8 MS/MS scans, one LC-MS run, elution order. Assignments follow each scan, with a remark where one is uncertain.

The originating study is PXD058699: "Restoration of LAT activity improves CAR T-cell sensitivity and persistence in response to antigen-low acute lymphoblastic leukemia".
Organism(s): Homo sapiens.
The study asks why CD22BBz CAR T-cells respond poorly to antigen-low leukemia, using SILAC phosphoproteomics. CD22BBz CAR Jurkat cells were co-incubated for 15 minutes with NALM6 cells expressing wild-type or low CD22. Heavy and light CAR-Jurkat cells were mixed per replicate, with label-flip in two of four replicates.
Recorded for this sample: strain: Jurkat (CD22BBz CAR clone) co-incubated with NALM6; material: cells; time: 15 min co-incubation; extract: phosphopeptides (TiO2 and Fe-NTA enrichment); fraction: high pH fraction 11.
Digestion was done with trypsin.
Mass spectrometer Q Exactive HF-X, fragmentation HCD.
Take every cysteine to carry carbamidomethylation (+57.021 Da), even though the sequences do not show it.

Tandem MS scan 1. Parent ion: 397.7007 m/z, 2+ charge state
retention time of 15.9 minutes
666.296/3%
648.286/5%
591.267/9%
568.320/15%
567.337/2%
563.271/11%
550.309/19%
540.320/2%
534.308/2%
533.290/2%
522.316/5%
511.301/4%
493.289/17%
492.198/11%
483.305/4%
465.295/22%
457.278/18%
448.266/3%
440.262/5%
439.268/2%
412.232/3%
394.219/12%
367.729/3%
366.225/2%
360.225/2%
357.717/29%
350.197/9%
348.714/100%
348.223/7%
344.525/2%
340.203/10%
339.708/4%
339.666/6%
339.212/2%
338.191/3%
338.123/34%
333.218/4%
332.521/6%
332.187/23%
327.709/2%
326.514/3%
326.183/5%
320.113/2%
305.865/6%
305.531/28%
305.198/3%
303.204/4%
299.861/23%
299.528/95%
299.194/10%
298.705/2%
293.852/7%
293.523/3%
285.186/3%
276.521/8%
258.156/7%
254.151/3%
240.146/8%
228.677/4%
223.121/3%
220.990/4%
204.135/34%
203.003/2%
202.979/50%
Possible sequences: {"RT[+79.9663]PGVGK": "99%"}
Error: +2.6 ppm | Explained intensity: 39% | Cleavages seen: 5 of 6 | Protein: Microtubule-associated protein 1A (MAP1A, P78559) | Position in protein: 1035-1041 | Observed mass: 793.387 Da
Ions assigned: 204.135 y2 | 303.204 y3 | 360.225 y4 | 457.278 y5 | 338.123 b2 | 492.198 b4 | 591.267 b5 | 648.286 b6 | 540.320 y6-H3PO4 | 240.146 b2-H3PO4 | 320.113 b2-H2O | 394.219 b4-H3PO4 | 493.289 b5-H3PO4 | 550.309 b6-H3PO4 | 563.271 a5 | 348.714 precursor-H3PO4(2+) | 254.151 internal PGV

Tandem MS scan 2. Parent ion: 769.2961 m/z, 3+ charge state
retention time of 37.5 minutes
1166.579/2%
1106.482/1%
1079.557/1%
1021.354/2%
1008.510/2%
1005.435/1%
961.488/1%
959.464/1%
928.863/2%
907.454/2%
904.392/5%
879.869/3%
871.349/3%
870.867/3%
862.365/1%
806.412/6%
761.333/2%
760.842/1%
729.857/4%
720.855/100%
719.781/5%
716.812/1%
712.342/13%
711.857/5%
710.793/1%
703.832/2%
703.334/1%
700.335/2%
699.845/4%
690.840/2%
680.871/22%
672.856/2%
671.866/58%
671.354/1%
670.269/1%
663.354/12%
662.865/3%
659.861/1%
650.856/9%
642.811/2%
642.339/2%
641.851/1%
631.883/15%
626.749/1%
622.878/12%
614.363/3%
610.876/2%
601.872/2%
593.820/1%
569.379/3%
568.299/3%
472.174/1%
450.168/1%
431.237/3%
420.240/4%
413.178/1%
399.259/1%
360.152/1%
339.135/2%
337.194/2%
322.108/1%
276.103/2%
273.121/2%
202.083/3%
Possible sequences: {"SSM[+15.9949]QPDNSS[+79.9663]DSDYDLHGAQR": "35%", "SSM[+15.9949]QPDNSSDS[+79.9663]DYDLHGAQR": "30%", "SSM[+15.9949]QPDNS[+79.9663]SDSDYDLHGAQR": "25%"}
Protein: T-cell surface glycoprotein CD5 (CD5, P06127) | Position in protein: 475-494 | Observed mass: 2304.866 Da
Ions assigned (best match): 431.237 y4 | 568.299 y5 | 959.464 y8 | 928.863 y16(2+) | 322.108 b3 | 450.168 b4 | 716.812 y13-H3PO4(2+) | 879.869 y16-H3PO4(2+)

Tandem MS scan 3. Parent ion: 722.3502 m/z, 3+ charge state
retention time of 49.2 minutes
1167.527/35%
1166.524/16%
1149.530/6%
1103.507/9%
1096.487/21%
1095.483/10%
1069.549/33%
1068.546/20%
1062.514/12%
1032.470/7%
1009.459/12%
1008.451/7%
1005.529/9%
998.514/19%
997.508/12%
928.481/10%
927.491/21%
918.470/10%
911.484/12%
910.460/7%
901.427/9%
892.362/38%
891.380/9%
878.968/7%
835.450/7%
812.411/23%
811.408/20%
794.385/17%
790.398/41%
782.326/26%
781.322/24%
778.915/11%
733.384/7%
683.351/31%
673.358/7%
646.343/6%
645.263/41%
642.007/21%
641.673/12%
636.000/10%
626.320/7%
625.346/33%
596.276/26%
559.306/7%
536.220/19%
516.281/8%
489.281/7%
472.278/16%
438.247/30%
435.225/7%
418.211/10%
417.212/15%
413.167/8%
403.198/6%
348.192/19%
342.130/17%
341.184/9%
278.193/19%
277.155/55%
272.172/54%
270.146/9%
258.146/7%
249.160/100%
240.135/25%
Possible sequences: {"GSS[+79.9663]PSIRPIQGSQGSSSPVEK": "75%", "GS[+79.9663]SPSIRPIQGSQGSSSPVEK": "20%"}
Protein: Ubiquitin carboxyl-terminal hydrolase BAP1 (BAP1, Q92560) | Position in protein: 581-601 | Observed mass: 2164.029 Da
Ions assigned (best match): 472.278 y4 | 559.306 y5 | 646.343 y6 | 733.384 y7 | 790.398 y8 | 918.470 y9 | 1062.514 y11 | 778.915 y15(2+) | 835.450 y16(2+) | 878.968 y17(2+) | 927.491 y18(2+) | 258.146 y2-H2O | 901.427 y9-NH3

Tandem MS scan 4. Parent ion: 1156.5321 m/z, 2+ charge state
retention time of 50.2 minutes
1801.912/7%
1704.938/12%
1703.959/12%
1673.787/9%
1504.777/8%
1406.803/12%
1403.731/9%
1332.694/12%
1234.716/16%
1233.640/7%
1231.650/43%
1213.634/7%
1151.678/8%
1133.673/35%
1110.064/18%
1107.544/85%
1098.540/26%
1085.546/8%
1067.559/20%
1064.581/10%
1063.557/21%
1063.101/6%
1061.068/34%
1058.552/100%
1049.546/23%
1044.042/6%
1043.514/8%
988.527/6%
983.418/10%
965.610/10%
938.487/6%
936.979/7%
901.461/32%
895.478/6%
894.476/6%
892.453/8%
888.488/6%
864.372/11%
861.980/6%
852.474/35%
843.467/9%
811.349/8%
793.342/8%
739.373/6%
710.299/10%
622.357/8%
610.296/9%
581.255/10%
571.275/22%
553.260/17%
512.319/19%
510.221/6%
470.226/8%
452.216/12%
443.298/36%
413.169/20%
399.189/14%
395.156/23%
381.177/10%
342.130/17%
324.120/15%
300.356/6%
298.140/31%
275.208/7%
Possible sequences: {"[+42.0106]-S[+79.9663]ETAPAETATPAPVEKS[+79.9663]PAKK": "85%", "[+42.0106]-SET[+79.9663]APAETATPAPVEKS[+79.9663]PAKK": "15%"}
Error: +4.8 ppm | Explained intensity: 55% | Cleavages seen: 10 of 20 | Protein: Histone H1.5 (H1-5, P16401) | Position in protein: 2-22 | Observed mass: 2311.050 Da
Ions assigned (best match): 275.208 y2 | 443.298 y4 | 610.296 y5 | 1063.557 y9 | 1231.650 y11 | 1332.694 y12 | 1403.731 y13 | 1504.777 y14 | 1801.912 y17 | 901.461 y17(2+) | 936.979 y18(2+) | 512.319 y5-H3PO4 | 1133.673 y11-H3PO4 | 1213.634 y11-H2O | 1234.716 y12-H3PO4 | 1406.803 y14-H3PO4 | 852.474 y17-H3PO4(2+) | 892.453 y17-H2O(2+) | 1043.514 y20-NH3(2+) | 342.130 b3-H3PO4 | 413.169 b4-H3PO4 | 510.221 b5-H3PO4 | 581.255 b6-H3PO4 | 710.299 b7-H3PO4 | 811.349 b8-H3PO4 | 1107.544 precursor-H3PO4(2+) | 298.140 internal PAE | 399.189 internal ETAP | 470.226 internal PAETA | 571.275 internal PAETAT | 622.357 internal PAPVEK

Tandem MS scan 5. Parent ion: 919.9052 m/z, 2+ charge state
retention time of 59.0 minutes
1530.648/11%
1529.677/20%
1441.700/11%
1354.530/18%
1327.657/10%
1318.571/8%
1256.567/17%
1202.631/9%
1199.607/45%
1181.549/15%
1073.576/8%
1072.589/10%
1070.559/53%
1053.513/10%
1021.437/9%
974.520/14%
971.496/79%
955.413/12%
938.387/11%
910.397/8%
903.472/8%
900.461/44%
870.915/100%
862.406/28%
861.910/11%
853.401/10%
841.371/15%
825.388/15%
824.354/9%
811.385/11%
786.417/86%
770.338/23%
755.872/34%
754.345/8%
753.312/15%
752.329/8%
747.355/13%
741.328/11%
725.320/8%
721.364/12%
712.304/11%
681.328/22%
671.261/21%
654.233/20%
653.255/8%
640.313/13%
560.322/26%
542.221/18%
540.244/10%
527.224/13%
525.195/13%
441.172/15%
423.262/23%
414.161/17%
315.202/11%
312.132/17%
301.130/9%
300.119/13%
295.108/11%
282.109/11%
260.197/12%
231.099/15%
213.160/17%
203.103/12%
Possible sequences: {"TES[+79.9663]NQEVANPEHYIK": "99%"}
Error: +4.1 ppm | Explained intensity: 61% | Cleavages seen: 11 of 14 | Protein: Eukaryotic translation initiation factor 4E (EIF4E, P06730) | Position in protein: 22-36 | Observed mass: 1837.796 Da
Ions assigned: 260.197 y2 | 423.262 y3 | 560.322 y4 | 786.417 y6 | 900.461 y7 | 971.496 y8 | 1070.559 y9 | 1199.607 y10 | 1327.657 y11 | 1441.700 y12 | 721.364 y12(2+) | 231.099 b2 | 755.872 y13-H3PO4(2+) | 300.119 b3-H3PO4 | 414.161 b4-H3PO4 | 542.221 b5-H3PO4 | 671.261 b6-H3PO4 | 770.338 b7-H3PO4 | 841.371 b8-H3PO4 | 955.413 b9-H3PO4 | 1318.571 b12-H3PO4 | 741.328 b13-H3PO4(2+) | 203.103 a2 | 870.915 precursor-H3PO4(2+) | 301.130 internal HY | 527.224 internal PEHY | 640.313 internal PEHYI

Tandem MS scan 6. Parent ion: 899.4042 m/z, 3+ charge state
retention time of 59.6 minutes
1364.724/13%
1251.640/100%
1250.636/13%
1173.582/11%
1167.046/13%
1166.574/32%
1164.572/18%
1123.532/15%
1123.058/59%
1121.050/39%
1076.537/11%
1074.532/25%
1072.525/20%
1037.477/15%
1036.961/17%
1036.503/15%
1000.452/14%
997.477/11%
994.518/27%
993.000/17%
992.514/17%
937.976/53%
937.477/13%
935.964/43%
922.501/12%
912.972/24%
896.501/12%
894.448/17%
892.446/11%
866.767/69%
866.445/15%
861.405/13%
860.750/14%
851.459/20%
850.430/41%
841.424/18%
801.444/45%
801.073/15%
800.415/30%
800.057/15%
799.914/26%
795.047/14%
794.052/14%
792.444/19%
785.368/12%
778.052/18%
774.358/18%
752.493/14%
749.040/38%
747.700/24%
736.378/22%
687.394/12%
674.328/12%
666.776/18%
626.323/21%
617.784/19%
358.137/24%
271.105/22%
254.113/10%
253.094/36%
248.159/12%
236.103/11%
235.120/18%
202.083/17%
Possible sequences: {"NSS[+79.9663]SPCISGTTHTLHDSSVASIETK": "45%", "NSSS[+79.9663]PCISGTTHTLHDSSVASIETK": "35%", "NS[+79.9663]SSPCISGTTHTLHDSSVASIETK": "10%"}
Protein: Protein DOP1A (DOP1A, Q5JWR5) | Position in protein: 1235-1259 | Observed mass: 2695.191 Da
Ions assigned (best match): 248.159 y2 | 1173.582 y11 | 892.446 y17(2+) | 935.964 y18(2+) | 992.514 y19(2+) | 1072.525 y20(2+) | 1121.050 y21(2+) | 1164.572 y22(2+) | 202.083 b2 | 271.105 b3-H3PO4 | 358.137 b4-H3PO4

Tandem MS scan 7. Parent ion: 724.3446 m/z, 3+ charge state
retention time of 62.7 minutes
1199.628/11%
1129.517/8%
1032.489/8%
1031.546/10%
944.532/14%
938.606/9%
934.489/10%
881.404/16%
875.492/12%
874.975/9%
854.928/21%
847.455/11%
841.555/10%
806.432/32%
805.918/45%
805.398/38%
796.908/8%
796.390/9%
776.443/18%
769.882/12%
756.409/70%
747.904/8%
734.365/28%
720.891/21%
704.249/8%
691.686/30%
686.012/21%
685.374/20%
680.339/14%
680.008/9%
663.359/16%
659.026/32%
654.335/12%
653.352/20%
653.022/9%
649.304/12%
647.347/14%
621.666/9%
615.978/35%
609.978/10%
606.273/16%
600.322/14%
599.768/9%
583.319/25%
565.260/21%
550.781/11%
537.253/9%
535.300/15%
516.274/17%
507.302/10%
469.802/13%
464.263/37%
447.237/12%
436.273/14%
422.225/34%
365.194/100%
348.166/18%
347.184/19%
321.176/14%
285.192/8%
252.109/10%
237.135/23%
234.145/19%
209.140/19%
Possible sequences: {"LNHVAAGLVS[+79.9663]PSLKS[+79.9663]DTSSK": "98%"}
Error: +2.2 ppm | Explained intensity: 53% | Cleavages seen: 11 of 19 | Protein: Serine/arginine-rich splicing factor 11 (SRSF11, Q05519) | Position in protein: 198-217 | Observed mass: 2170.012 Da
Ions assigned: 234.145 y2 | 321.176 y3 | 422.225 y4 | 537.253 y5 | 704.249 y6 | 1129.517 y10 | 565.260 y10(2+) | 365.194 b3 | 464.263 b4 | 535.300 b5 | 663.359 b7 | 776.443 b8 | 606.273 y6-H3PO4 | 734.365 y7-H3PO4 | 847.455 y8-H3PO4 | 934.489 y9-H3PO4 | 1031.546 y10-H3PO4 | 516.274 y10-H3PO4(2+) | 599.768 y11-H3PO4(2+) | 649.304 y12-H3PO4(2+) | 769.882 y15-H3PO4(2+) | 805.398 y16-H3PO4(2+) | 854.928 y17-H3PO4(2+) | 347.184 b3-H2O | 348.166 b3-NH3 | 447.237 b4-NH3 | 944.532 b10-H3PO4 | 507.302 a5 | 691.686 precursor-H3PO4(3+) | 209.140 internal HV-CO | 237.135 internal HV | 252.109 internal NH

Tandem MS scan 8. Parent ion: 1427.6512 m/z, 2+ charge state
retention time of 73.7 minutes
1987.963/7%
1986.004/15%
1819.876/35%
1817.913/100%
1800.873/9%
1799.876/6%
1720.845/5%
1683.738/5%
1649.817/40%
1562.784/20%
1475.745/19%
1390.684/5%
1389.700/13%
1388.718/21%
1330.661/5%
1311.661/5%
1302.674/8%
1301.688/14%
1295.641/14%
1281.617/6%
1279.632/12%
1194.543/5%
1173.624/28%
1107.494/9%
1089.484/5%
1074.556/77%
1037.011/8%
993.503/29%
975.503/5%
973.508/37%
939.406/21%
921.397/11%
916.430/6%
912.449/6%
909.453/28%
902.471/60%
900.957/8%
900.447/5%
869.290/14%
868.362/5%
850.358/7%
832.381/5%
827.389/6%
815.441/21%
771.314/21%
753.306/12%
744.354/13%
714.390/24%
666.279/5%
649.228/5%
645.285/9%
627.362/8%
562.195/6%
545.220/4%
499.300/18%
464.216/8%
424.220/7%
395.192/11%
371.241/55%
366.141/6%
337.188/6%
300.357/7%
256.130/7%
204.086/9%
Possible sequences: {"[-17.0265]-QLS[+79.9663]TSSDSPAPASSSSQVTASTSQQPVR": "50%", "[-17.0265]-QLSTS[+79.9663]SDSPAPASSSSQVTASTSQQPVR": "20%", "[-17.0265]-QLST[+79.9663]SSDSPAPASSSSQVTASTSQQPVR": "15%", "[-17.0265]-QLSTSS[+79.9663]DSPAPASSSSQVTASTSQQPVR": "5%"}
Protein: KAT8 regulatory NSL complex subunit 1 (KANSL1, Q7Z3B3) | Position in protein: 825-852 | Observed mass: 2853.288 Da
Ions assigned (best match): 371.241 y3 | 499.300 y4 | 627.362 y5 | 714.390 y6 | 815.441 y7 | 902.471 y8 | 973.508 y9 | 1074.556 y10 | 1173.624 y11 | 1301.688 y12 | 1388.718 y13 | 1475.745 y14 | 1562.784 y15 | 1649.817 y16 | 1720.845 y17 | 1817.913 y18 | 909.453 y18(2+) | 1986.004 y20 | 993.503 y20(2+) | 1037.011 y21(2+) | 869.290 b8 | 1799.876 y18-H2O | 1800.873 y18-NH3 | 900.447 y18-H2O(2+) | 395.192 b4-H3PO4 | 562.195 b5-H2O | 649.228 b6-H2O | 771.314 b8-H3PO4 | 868.362 b9-H3PO4 | 939.406 b10-H3PO4 | 1107.494 b12-H3PO4 | 1194.543 b13-H3PO4 | 256.130 internal SPA | 337.188 internal PAPA | 424.220 internal PAPAS | 900.957 y18-H2O(2+)+i